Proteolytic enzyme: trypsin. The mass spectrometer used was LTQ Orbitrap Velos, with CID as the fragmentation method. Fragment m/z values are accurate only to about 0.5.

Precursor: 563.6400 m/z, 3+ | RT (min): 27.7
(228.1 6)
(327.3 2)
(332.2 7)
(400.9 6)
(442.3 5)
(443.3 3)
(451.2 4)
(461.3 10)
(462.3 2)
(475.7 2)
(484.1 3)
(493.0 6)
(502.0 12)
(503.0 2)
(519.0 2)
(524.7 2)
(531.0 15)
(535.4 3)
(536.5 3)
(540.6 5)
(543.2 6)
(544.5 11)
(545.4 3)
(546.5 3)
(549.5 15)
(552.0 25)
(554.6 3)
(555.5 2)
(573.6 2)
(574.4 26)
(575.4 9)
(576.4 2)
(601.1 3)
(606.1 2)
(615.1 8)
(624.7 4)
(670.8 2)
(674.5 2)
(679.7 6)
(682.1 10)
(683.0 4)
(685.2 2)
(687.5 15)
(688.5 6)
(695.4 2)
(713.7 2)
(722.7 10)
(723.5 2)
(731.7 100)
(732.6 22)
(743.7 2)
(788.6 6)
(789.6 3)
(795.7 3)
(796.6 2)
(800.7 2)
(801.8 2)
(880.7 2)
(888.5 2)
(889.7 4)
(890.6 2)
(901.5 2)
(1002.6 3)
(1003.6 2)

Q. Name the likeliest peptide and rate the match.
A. VKVDKDDTTIIEGAGK - firm

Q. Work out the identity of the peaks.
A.
y14^2: 731.7
y6: 574.4
y15^3: 531.0
b10-H2O^2: 549.5
y7: 687.5
b9^2: 502.0
y13^2: 682.1
y5: 461.3
y6 M+1: 575.4
b11^2: 615.1
y4: 332.2
b12^2: 679.7
y7 M+1: 688.5
b7^2: 400.9
b2: 228.1
y8: 788.6
b4: 442.3
y9: 889.7
y15^2: 795.7
y8 M+1: 789.6
b9: 1002.6
y5 M+1: 462.3
b14^2: 743.7
b8: 901.5
b9 M+1: 1003.6
b3: 327.3
y9 M+1: 890.6